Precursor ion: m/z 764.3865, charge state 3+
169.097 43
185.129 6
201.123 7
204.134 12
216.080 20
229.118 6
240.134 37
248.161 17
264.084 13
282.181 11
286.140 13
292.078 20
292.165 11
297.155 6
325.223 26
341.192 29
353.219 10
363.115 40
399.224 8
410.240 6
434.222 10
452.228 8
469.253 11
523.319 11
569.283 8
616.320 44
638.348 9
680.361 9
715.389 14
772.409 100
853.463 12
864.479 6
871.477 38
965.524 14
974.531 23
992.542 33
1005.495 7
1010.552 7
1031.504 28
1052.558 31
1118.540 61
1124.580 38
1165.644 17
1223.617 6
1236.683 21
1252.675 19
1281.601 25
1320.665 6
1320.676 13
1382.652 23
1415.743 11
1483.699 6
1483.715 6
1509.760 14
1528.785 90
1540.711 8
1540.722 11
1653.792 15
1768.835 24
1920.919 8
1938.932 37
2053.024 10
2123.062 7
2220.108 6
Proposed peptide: APAIGIDLGTTYSC(+57.02)VGVFQHGK [99%]
Modified residues: carbamidomethylation on C14; Molecular formula: C102H159N27O31S; Monoisotopic mass: 2290.1416 Da; Taxon: Nematostella vectensis; Precursor neutral mass: 2290.138 Da
Ion assignments:
169.097 b2+
185.129 internal-AI
201.123 internal-ID-CO
204.134 y2+
229.118 internal-ID
240.134 b3+
282.181 internal-PAI
286.140 internal-GID
325.223 a4+
341.192 y3+
353.219 b4+
399.224 internal-IGID
410.240 b5+
452.228 y4-NH3+
469.253 y4+
523.319 b6+
616.320 y5+
638.348 b7+
715.389 y6+
772.409 y7+
871.477 y8+
992.542 b11-H2O+
1010.552 b11+
1031.504 y9+
1118.540 y10+
1281.601 y11+
1382.652 y12+
1483.699 y13+
1540.722 y14+
1653.792 y15+
1768.835 y16+
1920.919 y18-H2O+
1938.932 y18+
2123.062 y20+
2220.108 y21+

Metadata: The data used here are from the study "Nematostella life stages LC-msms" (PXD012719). organism=Nematostella vectensis. The proteins underwent trypsin digestion. Tandem mass spectra were obtained on Q Exactive. Processing: isotope clusters collapsed and converted to charge 1; other peaks left as measured.